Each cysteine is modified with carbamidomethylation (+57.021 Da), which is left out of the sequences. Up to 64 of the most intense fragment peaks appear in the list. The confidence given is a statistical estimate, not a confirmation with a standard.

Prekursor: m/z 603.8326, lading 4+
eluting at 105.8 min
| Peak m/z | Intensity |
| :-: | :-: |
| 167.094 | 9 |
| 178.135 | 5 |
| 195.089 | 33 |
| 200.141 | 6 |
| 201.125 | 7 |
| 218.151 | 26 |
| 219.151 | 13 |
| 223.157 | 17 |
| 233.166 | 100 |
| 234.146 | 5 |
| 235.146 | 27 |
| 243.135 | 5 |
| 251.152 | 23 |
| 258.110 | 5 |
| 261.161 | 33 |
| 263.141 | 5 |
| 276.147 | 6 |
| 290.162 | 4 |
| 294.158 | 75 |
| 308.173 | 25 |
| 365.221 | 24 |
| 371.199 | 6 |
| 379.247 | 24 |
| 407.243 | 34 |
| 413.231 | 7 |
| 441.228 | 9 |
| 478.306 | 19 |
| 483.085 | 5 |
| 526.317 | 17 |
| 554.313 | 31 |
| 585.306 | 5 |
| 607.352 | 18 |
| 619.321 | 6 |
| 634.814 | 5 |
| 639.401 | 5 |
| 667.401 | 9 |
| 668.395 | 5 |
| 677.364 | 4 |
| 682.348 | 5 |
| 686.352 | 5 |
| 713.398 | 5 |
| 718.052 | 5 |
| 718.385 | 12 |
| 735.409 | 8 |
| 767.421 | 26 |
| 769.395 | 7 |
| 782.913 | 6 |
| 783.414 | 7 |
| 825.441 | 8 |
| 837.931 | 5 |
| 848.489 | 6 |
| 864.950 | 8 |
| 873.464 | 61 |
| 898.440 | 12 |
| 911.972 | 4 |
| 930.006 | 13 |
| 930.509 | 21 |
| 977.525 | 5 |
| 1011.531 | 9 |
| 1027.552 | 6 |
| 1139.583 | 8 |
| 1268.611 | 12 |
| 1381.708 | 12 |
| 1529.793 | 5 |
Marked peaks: 218.151 is y2, 365.221 is y3, 478.306 is y4, 607.352 is y5, 735.409 is y6, 848.489 is y7, 767.421 is y13++, 873.464 is y15++, 930.006 is y16++, 718.052 is y19+++, 261.161 is b2, 554.313 is b5, 667.401 is b6, 718.385 is b13++, 782.913 is b14++, 200.141 is y2-H2O, 201.125 is y2-NH3, 864.950 is y15-NH3++, 233.166 is a2, 526.317 is a5, 639.401 is a6, 167.094 is GH-CO internal, 195.089 is GH internal, 223.157 is HL-CO internal, 243.135 is EL internal, 251.152 is HL internal, 258.110 is QE internal, 294.158 is VGH internal, 308.173 is GHL internal, 407.243 is VGHL internal, 441.228 is FVGH internal, 783.414 is b14++ M+1, 930.509 is y16++ M+1
Putative peptide: LFVGHLPDGLRTEELQELFAK
Assignment confidence: firm, 99%
Also possible: none
Modifications: none; Elemental formula: C111H174N28O32; Precursor neutral mass: 2411.301 Da

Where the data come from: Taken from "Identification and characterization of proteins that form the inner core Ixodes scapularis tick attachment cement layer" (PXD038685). Species listed for the study: Ixodes scapularis and Oryctolagus cuniculus. Enzymatic digestion was performed using trypsin. Mass spectrometer: Q Exactive HF.